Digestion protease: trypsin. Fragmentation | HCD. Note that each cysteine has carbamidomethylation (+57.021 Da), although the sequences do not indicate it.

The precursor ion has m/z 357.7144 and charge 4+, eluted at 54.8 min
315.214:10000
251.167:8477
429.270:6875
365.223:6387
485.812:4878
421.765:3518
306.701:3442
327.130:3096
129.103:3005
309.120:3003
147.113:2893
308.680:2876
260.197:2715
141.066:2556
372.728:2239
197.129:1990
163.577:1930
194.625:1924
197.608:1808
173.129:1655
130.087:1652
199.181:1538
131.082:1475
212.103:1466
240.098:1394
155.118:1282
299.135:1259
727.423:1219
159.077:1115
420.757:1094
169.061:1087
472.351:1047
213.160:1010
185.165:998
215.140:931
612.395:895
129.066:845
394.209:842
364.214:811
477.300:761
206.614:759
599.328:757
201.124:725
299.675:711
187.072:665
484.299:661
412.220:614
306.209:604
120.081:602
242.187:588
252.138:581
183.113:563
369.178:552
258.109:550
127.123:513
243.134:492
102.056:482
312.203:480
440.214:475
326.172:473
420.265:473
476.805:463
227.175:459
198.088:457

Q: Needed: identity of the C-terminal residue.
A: It is lysine (K).

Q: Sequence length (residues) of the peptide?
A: 13 residues in total.

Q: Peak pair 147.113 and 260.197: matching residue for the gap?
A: Observed 113.084, residue mass 113.084, matched to leucine or isoleucine (L/I).

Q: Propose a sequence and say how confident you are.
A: EGASILLDGRRIK
Reliability: high, 99%

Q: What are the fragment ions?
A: y5++ 315.21 | y7++ 429.27 | y8++ 485.81 | y5-NH3++ 306.70 | b4-H2O+ 327.13 | y1-H2O+ 129.10 | y1+ 147.11 | y2+ 260.20 | y6++ 372.73 | internal-SI-CO 173.13 | y1-NH3+ 130.09 | internal-IL-CO 199.18 | b3-H2O+ 240.10 | y6-NH3+ 727.42 | a2+ 159.08 | y7-NH3++ 420.76 | b2-H2O+ 169.06 | y5-NH3+ 612.40 | internal-GA 129.07 | y6-NH3++ 364.21 | y8-NH3++ 477.30 | internal-SI 201.12 | b2+ 187.07 | y2-H2O+ 242.19 | internal-SI-H2O 183.11 | b3+ 258.11 | a1+ 102.06 | b5-H2O+ 440.21 | y7-H2O++ 420.27 | y8-H2O++ 476.81 | internal-IL 227.18

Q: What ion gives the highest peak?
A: What appears at m/z 315.214 is y5++, namely the last 5 residues (GRRIK), charge 2+.

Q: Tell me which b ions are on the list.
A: b2 and b3.

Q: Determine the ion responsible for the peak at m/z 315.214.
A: Peak m/z 315.214 -> y5++: the last 5 residues (GRRIK), charge 2+.